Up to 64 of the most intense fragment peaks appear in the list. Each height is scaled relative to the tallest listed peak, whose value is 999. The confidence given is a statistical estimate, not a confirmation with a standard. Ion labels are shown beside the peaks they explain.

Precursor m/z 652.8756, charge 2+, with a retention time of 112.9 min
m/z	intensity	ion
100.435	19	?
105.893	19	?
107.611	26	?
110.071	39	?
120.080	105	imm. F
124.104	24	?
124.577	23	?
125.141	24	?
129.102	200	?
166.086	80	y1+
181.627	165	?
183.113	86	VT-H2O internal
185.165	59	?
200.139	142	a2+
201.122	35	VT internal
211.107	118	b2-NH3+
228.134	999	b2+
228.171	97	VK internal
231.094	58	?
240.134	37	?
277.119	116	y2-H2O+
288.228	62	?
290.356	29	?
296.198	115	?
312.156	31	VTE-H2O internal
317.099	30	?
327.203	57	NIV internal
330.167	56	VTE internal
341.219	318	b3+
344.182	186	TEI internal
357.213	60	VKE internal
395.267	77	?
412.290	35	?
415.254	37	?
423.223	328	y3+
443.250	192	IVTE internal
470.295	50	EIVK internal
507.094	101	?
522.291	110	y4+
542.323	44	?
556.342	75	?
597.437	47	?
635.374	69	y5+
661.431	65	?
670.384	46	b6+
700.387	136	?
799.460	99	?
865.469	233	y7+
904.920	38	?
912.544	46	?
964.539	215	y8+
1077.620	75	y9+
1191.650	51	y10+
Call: INIVTEIVKEF [0.99]
PTMs: none
Mass error: -1.6 ppm
Share of listed intensity explained: 69%
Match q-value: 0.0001
Source protein: ATP synthase subunit delta, chloroplastic (ATPD, Q9SSS9)
Peptide ends: one end was not made by the enzyme
Order not shown by the fragments: T5-E6, K9-E10

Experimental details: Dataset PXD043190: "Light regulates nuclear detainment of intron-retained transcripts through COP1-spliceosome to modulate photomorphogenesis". The sample was obtained from Arabidopsis thaliana. Recorded for this sample: genotype: DCS1 overexpression (YFP tag); treatment: immunoprecipitation bait DCS1 (YFP tag). Peptides were produced with trypsin as the protease. Tandem mass spectra were obtained on Orbitrap Fusion by means of HCD fragmentation.